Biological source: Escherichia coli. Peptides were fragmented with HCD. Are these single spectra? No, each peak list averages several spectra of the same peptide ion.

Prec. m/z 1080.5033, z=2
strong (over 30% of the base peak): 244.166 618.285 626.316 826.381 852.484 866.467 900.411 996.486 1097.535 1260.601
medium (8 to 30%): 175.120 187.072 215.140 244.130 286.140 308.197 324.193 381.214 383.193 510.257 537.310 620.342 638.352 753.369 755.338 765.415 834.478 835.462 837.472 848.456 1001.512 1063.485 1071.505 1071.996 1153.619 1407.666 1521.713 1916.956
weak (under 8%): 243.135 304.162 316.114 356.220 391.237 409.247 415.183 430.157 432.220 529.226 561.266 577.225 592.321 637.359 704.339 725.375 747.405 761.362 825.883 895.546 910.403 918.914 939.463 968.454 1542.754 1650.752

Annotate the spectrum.
175.12 = y1 +R, 304.16 = y2 +E, 432.22 = y3 +Q, 561.27 = y4 +E, 618.29 = y5 +G, 755.34 = y6 +H, 826.38 = y7 +A, 939.46 = y8 +I, 996.49 = y9 +G, 1097.54 = y10 +T, 1260.60 = y11 +Y, 1407.67 = y12 +F, 704.34 = y12++, 1521.71 = y13 +N, 761.36 = y13++, 1650.75 = y14 +E, 825.88 = y14++, 918.91 = y16++ +GE, 968.45 = y17++ +V, 324.19 = b3 +E(pyro)LV, 381.21 = b4 +G, 510.26 = b5 +E, 900.41 = b8 +ENF, 1063.49 = b9 +Y, 910.40 = y16-NH3++, 1071.51 = p-H2O++, 1072.00 = p-NH3++, 187.07 = internal-GE, 286.14 = internal-VGE, 316.11 = internal-GEE, 415.18 = internal-VGEE, 430.16 = internal-GEEN

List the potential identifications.
E(pyro)LVGEENFYTGIAHGEQER
Conf.: very high

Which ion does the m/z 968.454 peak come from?
What appears at m/z 968.454 is y17++, namely the last 17 residues (VGEENFYTGIAHGEQER), charge 2+.

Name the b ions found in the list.
b3, b4, b5, b8 and b9.